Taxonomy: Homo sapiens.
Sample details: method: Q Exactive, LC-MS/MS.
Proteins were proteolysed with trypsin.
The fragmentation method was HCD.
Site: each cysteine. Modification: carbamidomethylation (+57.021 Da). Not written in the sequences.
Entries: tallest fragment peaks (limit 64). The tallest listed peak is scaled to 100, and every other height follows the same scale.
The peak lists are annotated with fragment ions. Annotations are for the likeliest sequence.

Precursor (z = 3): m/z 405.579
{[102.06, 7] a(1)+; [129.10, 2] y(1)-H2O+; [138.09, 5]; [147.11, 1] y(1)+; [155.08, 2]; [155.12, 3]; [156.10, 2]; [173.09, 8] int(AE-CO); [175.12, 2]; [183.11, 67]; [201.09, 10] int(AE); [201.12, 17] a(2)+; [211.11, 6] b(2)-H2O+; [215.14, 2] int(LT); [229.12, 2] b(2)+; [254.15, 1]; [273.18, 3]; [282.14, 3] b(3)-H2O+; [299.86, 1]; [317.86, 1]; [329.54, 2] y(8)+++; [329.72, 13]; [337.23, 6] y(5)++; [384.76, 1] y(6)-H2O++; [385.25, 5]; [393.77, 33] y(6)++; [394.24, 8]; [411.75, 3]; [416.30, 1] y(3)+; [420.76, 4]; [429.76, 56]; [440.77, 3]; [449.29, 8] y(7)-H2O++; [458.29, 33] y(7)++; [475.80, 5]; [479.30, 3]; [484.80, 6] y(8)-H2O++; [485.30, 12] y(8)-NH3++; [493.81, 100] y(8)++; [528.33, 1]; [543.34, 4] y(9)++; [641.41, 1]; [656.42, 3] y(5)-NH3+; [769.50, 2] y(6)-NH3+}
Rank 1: EVAELTRLRK - 99%
Share of listed intensity explained: 59%
Backbone bonds with an ion: 7 of 9
Order taken from the database: T6-R7, L8-R9